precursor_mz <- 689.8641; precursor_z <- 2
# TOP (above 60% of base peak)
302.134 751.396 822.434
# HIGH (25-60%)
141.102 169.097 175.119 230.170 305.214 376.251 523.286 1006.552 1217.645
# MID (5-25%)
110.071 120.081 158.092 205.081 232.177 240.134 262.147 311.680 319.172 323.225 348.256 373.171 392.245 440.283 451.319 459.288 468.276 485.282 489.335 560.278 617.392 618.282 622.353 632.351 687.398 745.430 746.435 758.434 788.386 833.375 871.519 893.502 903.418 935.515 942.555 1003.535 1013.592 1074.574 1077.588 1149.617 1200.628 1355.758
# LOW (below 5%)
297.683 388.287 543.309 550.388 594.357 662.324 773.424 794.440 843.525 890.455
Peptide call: (+304.21)-AM(+15.99)VEALAAPAD
Est. probability: 99%
Precursor error: +0.1 ppm
Matched intensity: 60%
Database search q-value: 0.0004
Protein match: Antigen peptide transporter 1 (Tap1, P21958)
Residues: 714-724
Residues whose order the peaks leave open: A10-D11
Peak identities:
| m/z | ion |
|---|---|
| 205.081 | y2 |
| 302.134 | y3 |
| 373.171 | y4 |
| 376.251 | b1 |
| 523.286 | b2 |
| 622.353 | b3 |
| 751.396 | b4 |
| 822.434 | b5 |
| 935.515 | b6 |
| 1006.552 | b7 |
| 1077.588 | b8 |
| 459.288 | b2-CH4SO |
| 687.398 | b4-CH4SO |
| 758.434 | b5-CH4SO |
| 871.519 | b6-CH4SO |
| 942.555 | b7-CH4SO |
| 1013.592 | b8-CH4SO |
| 348.256 | a1 |
| 594.357 | a3 |
| 794.440 | a5 |
| 141.102 | int(AP-CO) |
| 169.097 | int(AP) |
| 240.134 | int(AAP) |
| 305.214 | intact tag |

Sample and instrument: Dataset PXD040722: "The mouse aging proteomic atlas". The sample was obtained from Mus musculus. Tissue pulverised in liquid nitrogen; whole-tissue lysate in Laemmli buffer or low-soluble fraction after SDS/water washes; S-Trap trypsin digestion, TMT16plex labelling, high-pH RP fractionation; nano-LC C18 on Orbitrap Fusion Lumos, positive DDA. Experimental condition: strain: C57BL/6J; genotype: wild type; mixed in run: ages 6, 15, 24 and 30 months. Digest: trypsin. Spectra were acquired on Orbitrap Fusion Lumos.